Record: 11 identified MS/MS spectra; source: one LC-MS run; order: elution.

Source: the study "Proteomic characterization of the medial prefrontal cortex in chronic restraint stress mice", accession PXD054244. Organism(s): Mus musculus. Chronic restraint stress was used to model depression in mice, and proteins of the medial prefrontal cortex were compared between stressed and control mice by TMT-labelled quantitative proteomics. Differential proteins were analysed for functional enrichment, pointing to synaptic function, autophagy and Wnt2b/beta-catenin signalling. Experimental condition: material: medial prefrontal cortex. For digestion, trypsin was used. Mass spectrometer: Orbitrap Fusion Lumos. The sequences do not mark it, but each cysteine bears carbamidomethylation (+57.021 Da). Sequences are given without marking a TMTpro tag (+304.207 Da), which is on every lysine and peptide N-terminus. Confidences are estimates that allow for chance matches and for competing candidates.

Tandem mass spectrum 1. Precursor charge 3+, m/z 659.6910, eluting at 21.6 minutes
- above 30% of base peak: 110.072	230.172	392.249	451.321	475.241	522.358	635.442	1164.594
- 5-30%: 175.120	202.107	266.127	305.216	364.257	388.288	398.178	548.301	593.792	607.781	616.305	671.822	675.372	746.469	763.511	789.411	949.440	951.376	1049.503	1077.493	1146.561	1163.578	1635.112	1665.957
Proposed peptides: {"SPGENCQHQLAK": "99%"}
Mods: only the fixed ones; Elemental formula: C71[13C]14H139N21[15N]4O26S; Backbone bonds with an ion: 9 of 11
Assigned peaks: 110.072: imm(H), 392.249: b1, 522.358: y2, 451.321: y1, 635.442: y3, 675.372: b4, 789.411: b5, 763.511: y4, 1077.493: b7, 607.781: b8++, 266.127: internal QH, 305.216: intact tag, 671.822: b9++, 949.440: b6, 1049.503: a7, 364.257: a1, 746.469: y4-NH3

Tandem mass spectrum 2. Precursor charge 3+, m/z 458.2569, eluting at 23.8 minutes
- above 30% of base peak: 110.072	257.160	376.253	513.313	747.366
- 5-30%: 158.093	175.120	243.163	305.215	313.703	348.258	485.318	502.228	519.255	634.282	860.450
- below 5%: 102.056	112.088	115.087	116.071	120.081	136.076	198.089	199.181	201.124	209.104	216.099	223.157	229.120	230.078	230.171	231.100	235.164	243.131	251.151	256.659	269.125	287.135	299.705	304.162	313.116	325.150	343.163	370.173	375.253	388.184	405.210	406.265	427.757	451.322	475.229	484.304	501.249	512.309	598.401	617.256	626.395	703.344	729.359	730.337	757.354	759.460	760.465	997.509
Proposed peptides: {"AHLLDNTER": "99%"}
Mods: only the fixed ones; Elemental formula: C52[13C]7H98N16[15N]2O19; Backbone bonds with an ion: 8 of 8
Assigned peaks: 110.072: imm(H), 376.253: b1, 513.313: b2, 257.160: b2++, 747.366: y6, 519.255: y4, 634.282: y5, 175.120: y1, 485.318: a2, 348.258: a1, 860.450: y7, 305.215: intact tag, 502.228: y4-NH3, 158.093: y1-NH3, 313.703: b3++, 617.256: y5-NH3, 287.135: y2-NH3, 231.100: internal TE, 230.078: internal DN, 304.162: y2, 251.151: internal HL, 112.088: imm(R-NH3), 223.157: internal HL-CO, 405.210: y3, 102.056: imm(E), 427.757: b5++, 626.395: b3, 388.184: y3-NH3, 997.509: y8, 216.099: internal NT, 730.337: y6-NH3, 229.120: internal LD, 598.401: a3, 729.359: y6-H2O, 198.089: internal NT-H2O, 343.163: internal LDN, 501.249: y4-H2O, 201.124: internal LD-CO

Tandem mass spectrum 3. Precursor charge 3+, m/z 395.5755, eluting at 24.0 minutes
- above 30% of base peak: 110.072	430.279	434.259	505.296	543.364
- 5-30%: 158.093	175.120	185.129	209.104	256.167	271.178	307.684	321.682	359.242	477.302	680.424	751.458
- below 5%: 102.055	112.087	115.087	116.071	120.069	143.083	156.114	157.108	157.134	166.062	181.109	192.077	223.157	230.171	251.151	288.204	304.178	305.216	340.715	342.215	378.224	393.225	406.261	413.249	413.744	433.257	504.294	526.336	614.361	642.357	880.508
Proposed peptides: {"EAHLAALR": "99%"}
Mods: only the fixed ones; Elemental formula: C46[13C]7H90N14[15N]2O14; Backbone bonds with an ion: 7 of 7
Assigned peaks: 110.072: imm(H), 505.296: b2, 434.259: b1, 430.279: y4, 543.364: y5, 175.120: y1, 321.682: b3++, 477.302: a2, 271.178: y2-NH3, 359.242: y3, 185.129: internal LA, 158.093: y1-NH3, 751.458: y7, 680.424: y6, 256.167: internal LAA, 209.104: internal AH, 642.357: b3, 157.134: internal LA-CO, 342.215: y3-NH3, 614.361: a3, 340.715: y6++, 406.261: a1, 115.087: internal AA-CO, 413.249: y4-NH3, 251.151: internal HL, 181.109: internal AH-CO, 223.157: internal HL-CO, 413.744: b5++, 305.216: intact tag, 378.224: b4++, 112.087: imm(R-NH3), 288.204: y2, 526.336: y5-NH3, 393.225: internal AHLA, 143.083: internal AA, 102.055: imm(E), 157.108: y1-H2O

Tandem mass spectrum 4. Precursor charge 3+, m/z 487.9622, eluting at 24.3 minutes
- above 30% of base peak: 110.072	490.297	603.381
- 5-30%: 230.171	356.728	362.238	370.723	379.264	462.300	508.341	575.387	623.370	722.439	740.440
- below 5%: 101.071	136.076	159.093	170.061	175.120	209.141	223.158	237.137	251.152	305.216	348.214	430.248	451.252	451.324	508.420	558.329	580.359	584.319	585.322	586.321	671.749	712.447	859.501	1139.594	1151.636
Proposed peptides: {"GQLHVDGK": "99%"}
Mods: only the fixed ones; Elemental formula: C52[13C]14H110N14[15N]4O18; Backbone bonds with an ion: 7 of 7
Assigned peaks: 110.072: imm(H), 490.297: b2, 603.381: b3, 623.370: y3, 575.387: a3, 508.341: y2, 722.439: y4, 462.300: a2, 362.238: b1, 370.723: b4++, 740.440: b4, 451.324: y1, 209.141: internal HV-CO, 305.216: intact tag, 251.152: internal LH, 237.137: internal HV, 859.501: y5, 712.447: a4, 430.248: y5++, 223.158: internal LH-CO, 101.071: imm(Q)

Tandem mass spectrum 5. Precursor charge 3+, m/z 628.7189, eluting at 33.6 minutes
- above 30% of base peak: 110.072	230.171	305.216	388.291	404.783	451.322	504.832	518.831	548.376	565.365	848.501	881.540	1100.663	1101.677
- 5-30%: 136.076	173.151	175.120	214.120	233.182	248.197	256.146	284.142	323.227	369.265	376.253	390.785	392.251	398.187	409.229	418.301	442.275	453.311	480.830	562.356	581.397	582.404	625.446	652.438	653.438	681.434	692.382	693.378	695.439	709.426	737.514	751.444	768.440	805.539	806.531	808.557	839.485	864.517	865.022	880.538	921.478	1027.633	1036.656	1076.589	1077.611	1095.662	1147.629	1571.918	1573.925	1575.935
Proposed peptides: {"KAPMPWNK": "99%"}
Mods: only the fixed ones; Elemental formula: C69[13C]21H145N15[15N]6O19S; Backbone bonds with an ion: 7 of 7
Assigned peaks: 848.501: y4, 305.216: intact tag, 451.322: y1, 565.365: y2, 404.783: b2++, 518.831: b4++, 737.514: b1, 1076.589: y6, 751.444: y3, 808.557: b2, 369.265: b1++, 1147.629: y7, 453.311: b3++, 398.187: internal PWN, 1036.656: b4

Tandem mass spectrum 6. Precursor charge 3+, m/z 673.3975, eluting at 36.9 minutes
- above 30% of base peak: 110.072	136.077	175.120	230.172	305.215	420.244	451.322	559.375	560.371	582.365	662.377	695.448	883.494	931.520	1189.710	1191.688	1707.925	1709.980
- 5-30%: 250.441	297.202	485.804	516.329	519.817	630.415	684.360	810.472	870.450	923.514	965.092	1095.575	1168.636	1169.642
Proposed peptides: {"DAKDAVDLMK": "99%"}
Mods: only the fixed ones; Elemental formula: C70[13C]21H155N15[15N]6O26S; Backbone bonds with an ion: 5 of 9
Assigned peaks: 451.322: y1, 662.377: b7++, 305.215: intact tag, 582.365: y2, 695.448: y3, 1191.688: b6-NH3, 420.244: b1, 810.472: y4

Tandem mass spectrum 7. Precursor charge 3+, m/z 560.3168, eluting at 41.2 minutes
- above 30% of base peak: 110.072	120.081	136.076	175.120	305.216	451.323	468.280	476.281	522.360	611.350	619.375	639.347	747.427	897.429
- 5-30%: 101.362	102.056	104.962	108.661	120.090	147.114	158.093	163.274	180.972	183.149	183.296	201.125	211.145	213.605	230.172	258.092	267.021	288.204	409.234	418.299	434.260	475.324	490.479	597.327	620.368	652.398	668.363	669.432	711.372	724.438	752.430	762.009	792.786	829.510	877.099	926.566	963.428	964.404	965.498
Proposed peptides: {"YENADLFAK": "99%"}
Mods: only the fixed ones; Elemental formula: C65[13C]14H121N13[15N]4O22; Backbone bonds with an ion: 7 of 8
Assigned peaks: 120.081: imm(F), 897.429: b5, 136.076: imm(Y), 522.360: y2, 451.323: y1, 476.281: y6-NH3++, 305.216: intact tag, 468.280: b1, 711.372: b3, 597.327: b2, 669.432: y3, 102.056: imm(E), 652.398: y3-NH3

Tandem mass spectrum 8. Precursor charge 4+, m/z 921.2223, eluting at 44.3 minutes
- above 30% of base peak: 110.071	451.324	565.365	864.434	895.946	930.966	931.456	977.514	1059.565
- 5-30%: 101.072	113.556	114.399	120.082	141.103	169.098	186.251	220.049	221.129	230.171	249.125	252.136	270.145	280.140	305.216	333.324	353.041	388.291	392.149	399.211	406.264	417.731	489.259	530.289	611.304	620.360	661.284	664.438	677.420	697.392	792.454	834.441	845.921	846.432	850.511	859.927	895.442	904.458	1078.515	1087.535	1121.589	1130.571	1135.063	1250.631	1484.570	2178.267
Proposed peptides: {"TASIDSNQEPYAHAAPESIPATFEDAVNK": "90%"}
Mods: only the fixed ones; Elemental formula: C149[13C]14H251N37[15N]4O55; Backbone bonds with an ion: 13 of 28
Assigned peaks: 565.365: y2, 451.324: y1, 930.966: b15++, 895.946: b14++ M+1, 110.071: imm(H), 120.082: imm(F), 1250.631: b9, 895.442: b14++, 664.438: y3, 169.098: internal AP, 859.927: b13++, 305.216: intact tag, 1078.515: b18-H2O++, 792.454: b5, 1087.535: b18++, 1135.063: b19-H2O++, 406.264: b1, 141.103: internal AP-CO, 221.129: internal TF-CO, 677.420: b4, 611.304: internal PYAHAA, 1121.589: b8, 850.511: y5, 249.125: internal TF, 392.149: internal FED, 280.140: internal AHA, 101.072: imm(Q)

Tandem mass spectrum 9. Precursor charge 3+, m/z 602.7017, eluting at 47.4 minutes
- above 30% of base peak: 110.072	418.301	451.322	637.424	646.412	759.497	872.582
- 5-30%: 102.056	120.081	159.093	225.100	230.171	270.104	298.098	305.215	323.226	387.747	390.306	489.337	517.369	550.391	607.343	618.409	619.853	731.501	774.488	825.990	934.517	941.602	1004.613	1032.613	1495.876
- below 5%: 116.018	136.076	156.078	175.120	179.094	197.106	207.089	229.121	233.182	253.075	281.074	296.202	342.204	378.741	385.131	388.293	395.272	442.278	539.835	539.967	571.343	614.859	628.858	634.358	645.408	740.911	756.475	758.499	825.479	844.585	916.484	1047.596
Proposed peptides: {"LVELLCHSVK": "99%"}
Mods: only the fixed ones; Elemental formula: C69[13C]14H142N16[15N]4O21S; Backbone bonds with an ion: 9 of 9
Assigned peaks: 646.412: b3, 110.072: imm(H), 759.497: b4, 637.424: y3, 451.322: y1, 872.582: b5, 418.301: b1, 550.391: y2, 517.369: b2, 1032.613: b6, 774.488: y4, 305.215: intact tag, 298.098: internal CH, 225.100: internal HS, 390.306: a1, 934.517: y5, 102.056: imm(E), 387.747: y4++, 1004.613: a6, 731.501: a4, 619.853: b8-H2O++, 270.104: internal CH-CO, 844.585: a5, 378.741: y4-H2O++, 756.475: y4-H2O, 385.131: internal CHS, 628.858: b8++, 1047.596: y6, 197.106: internal HS-CO, 207.089: internal HS-H2O, 229.121: internal VE, 342.204: internal VEL

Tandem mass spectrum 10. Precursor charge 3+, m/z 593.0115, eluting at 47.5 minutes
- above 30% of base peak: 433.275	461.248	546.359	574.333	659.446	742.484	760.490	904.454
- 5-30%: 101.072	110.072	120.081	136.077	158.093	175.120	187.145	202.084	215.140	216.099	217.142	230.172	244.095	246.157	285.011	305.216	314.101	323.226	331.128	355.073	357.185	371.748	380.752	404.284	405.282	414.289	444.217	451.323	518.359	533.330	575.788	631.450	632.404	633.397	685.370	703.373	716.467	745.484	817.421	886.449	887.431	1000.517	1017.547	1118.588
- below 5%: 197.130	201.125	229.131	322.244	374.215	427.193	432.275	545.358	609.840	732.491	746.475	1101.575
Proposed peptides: {"QLLTLSNELSQAR": "99%"}
Mods: only the fixed ones; Elemental formula: C70[13C]7H134N20[15N]2O25; Backbone bonds with an ion: 12 of 12
Assigned peaks: 546.359: b2, 433.275: b1, 904.454: y8, 659.446: b3, 574.333: y5, 742.484: b4-H2O, 461.248: y4, 760.490: b4, 175.120: y1, 817.421: y7, 703.373: y6, 518.359: a2, 215.140: internal LT, 1118.588: y10, 1017.547: y9, 405.282: a1, 887.431: y8-NH3, 202.084: internal SN, 187.145: internal LT-CO, 631.450: a3, 305.216: intact tag, 246.157: y2, 216.099: internal SQ, 444.217: y4-NH3, 331.128: internal SNE, 101.072: imm(Q), 685.370: y6-H2O, 886.449: y8-H2O, 357.185: y3-NH3, 1000.517: y9-NH3, 244.095: internal NE, 158.093: y1-NH3, 374.215: y3, 201.125: internal LS, 229.131: y2-NH3, 197.130: internal LT-H2O

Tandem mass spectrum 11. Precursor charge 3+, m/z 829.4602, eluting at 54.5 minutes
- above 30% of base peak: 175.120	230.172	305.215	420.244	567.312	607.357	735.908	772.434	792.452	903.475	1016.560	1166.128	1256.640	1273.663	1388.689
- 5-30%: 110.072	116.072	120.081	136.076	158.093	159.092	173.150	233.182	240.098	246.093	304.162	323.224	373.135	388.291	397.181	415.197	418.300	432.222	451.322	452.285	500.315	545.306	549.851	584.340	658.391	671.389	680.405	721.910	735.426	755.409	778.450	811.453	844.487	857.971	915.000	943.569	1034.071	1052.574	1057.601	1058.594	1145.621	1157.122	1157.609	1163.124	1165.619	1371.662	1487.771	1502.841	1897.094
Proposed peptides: {"DFKVDQEIMNIIQER": "99%"}
Mods: only the fixed ones; Elemental formula: C97[13C]14H182N24[15N]4O33S; Backbone bonds with an ion: 14 of 14
Assigned peaks: 1273.663: y10, 175.120: y1, 735.908: b7++, 567.312: b2, 420.244: b1, 1016.560: y8, 903.475: y7, 792.452: b8++, 607.357: b5++, 305.215: intact tag, 1388.689: y11, 772.434: y6, 1256.640: y10-NH3, 120.081: imm(F), 500.315: b3++, 915.000: b10++, 671.389: b6++, 432.222: y3, 1487.771: y12, 545.306: y4, 549.851: b4++, 658.391: y5, 246.093: internal MN, 158.093: y1-NH3, 1034.071: y14++, 857.971: b9++, 304.162: y2, 373.135: internal DQE, 1371.662: y11-NH3, 415.197: y3-NH3, 755.409: y6-NH3